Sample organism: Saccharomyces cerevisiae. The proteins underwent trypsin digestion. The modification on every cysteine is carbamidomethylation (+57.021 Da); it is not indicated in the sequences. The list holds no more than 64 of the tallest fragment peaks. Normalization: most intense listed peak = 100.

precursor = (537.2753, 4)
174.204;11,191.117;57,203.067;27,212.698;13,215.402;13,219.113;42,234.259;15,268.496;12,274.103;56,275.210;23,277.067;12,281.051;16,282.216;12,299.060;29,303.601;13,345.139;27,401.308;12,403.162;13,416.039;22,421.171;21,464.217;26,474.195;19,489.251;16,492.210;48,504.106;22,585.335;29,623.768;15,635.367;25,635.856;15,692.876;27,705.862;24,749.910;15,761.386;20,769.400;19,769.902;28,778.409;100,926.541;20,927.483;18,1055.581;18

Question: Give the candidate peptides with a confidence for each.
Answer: FASDAVGNDTLEHGKDTIKK [firm]

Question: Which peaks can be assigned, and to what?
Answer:
m/z 191.117: a2
m/z 203.067: SD internal
m/z 219.113: b2
m/z 274.103: ASD internal
m/z 275.210: y2
m/z 345.139: ASDA internal
m/z 403.162: b4-H2O
m/z 421.171: b4
m/z 464.217: a5
m/z 474.195: b5-H2O
m/z 492.210: b5
m/z 635.367: y11^2+
m/z 692.876: y12^2+
m/z 749.910: y13^2+
m/z 769.400: y14-H2O^2+
m/z 769.902: y14-NH3^2+
m/z 778.409: y14^2+
m/z 926.541: y8
m/z 1055.581: y9

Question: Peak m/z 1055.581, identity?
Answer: The peak at m/z 1055.581 belongs to y9, i.e. the last 9 residues (EHGKDTIKK), charge 1+.